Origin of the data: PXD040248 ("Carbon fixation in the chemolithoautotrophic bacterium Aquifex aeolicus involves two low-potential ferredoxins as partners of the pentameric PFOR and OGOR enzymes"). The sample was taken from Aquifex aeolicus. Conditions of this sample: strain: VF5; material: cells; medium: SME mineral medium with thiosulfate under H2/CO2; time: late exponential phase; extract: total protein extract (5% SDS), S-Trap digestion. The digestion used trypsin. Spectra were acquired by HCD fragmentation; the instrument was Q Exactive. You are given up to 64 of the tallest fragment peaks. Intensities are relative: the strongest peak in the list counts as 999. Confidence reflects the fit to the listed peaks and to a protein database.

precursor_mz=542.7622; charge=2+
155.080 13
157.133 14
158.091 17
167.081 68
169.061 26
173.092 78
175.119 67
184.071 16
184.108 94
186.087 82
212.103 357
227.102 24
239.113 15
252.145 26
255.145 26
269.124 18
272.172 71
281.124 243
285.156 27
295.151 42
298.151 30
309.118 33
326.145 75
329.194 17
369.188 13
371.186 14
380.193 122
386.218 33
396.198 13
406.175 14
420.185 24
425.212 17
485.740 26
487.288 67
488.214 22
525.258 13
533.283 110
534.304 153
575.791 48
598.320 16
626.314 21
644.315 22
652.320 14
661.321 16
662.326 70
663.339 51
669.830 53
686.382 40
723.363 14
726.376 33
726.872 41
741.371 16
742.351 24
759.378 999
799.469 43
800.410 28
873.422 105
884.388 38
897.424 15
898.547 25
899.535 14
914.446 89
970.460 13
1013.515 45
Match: GGPNPEFNPR
P(correct): 99%
Alternative assignments: none found
Molecular formula: C47H69N15O15 | Matched intensity: 60% | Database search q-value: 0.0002 | Source protein: Probable transcriptional regulatory protein aq_1575 (aq_1575, O67517) | Location: 39-48 | Precursor neutral mass: 1083.510 Da | Peptide ends: one end was not made by the enzyme | Residues whose order the peaks leave open: none
Peaks accounted for: {"155.080": "int. GP", "158.091": "y1-NH3", "175.119": "y1", "184.108": "a3", "212.103": "b3", "227.102": "int. PE", "255.145": "y2-NH3", "269.124": "int. GPN", "272.172": "y2", "298.151": "a4", "309.118": "b4-NH3", "326.145": "b4", "369.188": "y3-NH3", "371.186": "y6-H2O²⁺", "380.193": "y6²⁺", "386.218": "y3", "406.175": "b5-NH3", "485.740": "y8²⁺", "488.214": "int. NPEF", "533.283": "y4", "644.315": "y5-H2O", "662.326": "y5", "741.371": "y6-H2O", "742.351": "y6-NH3", "759.378": "y6", "873.422": "y7"}